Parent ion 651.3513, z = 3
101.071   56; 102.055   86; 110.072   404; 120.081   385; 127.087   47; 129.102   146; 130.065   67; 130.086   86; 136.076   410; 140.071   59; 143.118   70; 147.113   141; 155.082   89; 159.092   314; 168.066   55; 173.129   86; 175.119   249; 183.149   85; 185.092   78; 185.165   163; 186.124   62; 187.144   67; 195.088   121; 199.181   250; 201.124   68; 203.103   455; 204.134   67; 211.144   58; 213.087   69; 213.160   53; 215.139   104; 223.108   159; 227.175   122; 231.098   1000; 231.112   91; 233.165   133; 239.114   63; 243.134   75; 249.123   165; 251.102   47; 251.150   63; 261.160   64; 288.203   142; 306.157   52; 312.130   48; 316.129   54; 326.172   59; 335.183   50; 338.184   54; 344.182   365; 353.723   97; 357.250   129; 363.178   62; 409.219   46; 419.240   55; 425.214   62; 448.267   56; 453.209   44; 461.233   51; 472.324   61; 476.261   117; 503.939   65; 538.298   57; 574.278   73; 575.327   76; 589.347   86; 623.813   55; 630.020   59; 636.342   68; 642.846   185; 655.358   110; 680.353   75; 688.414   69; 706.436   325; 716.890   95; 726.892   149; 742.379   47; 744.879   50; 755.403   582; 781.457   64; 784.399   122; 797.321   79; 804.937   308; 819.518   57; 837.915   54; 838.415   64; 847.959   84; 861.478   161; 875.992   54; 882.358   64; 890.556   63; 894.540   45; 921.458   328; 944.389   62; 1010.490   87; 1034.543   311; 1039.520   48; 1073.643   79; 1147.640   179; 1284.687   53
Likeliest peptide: TELVGPAHLIHEFVAYR (almost certain, 99%)
Error: +0.3 ppm | Explained intensity: 56% | Bonds covered: 12 of 16 | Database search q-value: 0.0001 | Source protein: Apoptotic protease-activating factor 1 (Apaf1, O88879) | Precursor neutral mass: 1951.032 Da
Annotated peaks:
immonium E 102.055
immonium H 110.072
immonium F 120.081
int(GP-28) 127.087
immonium Y 136.076
int(GP) 155.082
y1 175.119
int(LV-28) 185.165
int(LI-28) 199.181
a2 203.103
b2-18 213.087
int(LV) 213.160
int(EL-28) 215.139
int(LI) 227.175
b2 231.098
int(EL) 243.134
int(HL) 251.150
int(PAH) 306.157
b3-18 326.172
y2 338.184
b3 344.182
int(GPAH) 363.178
y3 409.219
int(PAHL) 419.240
y7^2+ 461.233
y10^2+ 642.846
y5 655.358
y12^2+ 726.892
y13^2+ 755.403
y6 784.399
y14^2+ 804.937
y15^2+ 861.478
y7 921.458
y8 1034.543
y10 1284.687

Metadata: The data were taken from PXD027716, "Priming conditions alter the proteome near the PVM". Species sampled: Mus musculus. Experimental condition: strain: T. gondii ME49 expressing GFP and luciferase; material: bone marrow-derived dendritic cells; treatment: Toxoplasma gondii infection; time: 2 h post-infection. The enzyme used for digestion was trypsin. How were the spectra acquired? On Q Exactive HF, using HCD.